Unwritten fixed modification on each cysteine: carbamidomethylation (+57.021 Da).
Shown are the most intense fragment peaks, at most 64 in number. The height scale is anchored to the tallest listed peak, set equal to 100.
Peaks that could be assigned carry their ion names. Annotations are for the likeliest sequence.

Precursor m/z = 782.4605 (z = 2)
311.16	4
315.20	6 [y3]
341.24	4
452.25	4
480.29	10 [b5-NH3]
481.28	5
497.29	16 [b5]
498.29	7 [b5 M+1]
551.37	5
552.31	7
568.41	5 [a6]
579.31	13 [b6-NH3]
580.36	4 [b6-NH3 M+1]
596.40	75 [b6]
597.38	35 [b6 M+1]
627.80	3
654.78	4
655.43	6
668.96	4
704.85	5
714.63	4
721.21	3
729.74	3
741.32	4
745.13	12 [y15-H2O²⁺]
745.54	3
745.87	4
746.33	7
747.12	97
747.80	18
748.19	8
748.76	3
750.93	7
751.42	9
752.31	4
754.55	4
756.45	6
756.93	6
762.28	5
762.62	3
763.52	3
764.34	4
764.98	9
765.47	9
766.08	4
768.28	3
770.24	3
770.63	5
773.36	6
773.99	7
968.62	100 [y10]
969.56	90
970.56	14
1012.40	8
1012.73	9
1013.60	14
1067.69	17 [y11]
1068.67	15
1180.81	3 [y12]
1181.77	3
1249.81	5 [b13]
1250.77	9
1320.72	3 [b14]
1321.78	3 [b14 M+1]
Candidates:
#1 GVVQLVPGTEVAVAPK | 0.99
Mods: none
Molecular formula: C71H122N18O21
Error: +2.1 ppm
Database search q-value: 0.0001
Measured neutral mass: 1562.906 Da

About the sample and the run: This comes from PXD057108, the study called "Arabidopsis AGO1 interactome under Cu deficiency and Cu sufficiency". Sample: Arabidopsis thaliana. Recorded for this sample: strain: Col-0; material: seedlings; time: 12 days growth; extract: Strep-Tactin affinity purification of TST-AGO1 complexes. Proteolysis: trypsin. Fragmentation: CID; instrument: Orbitrap Fusion. The fragment scans are low resolution (about ±0.5 m/z).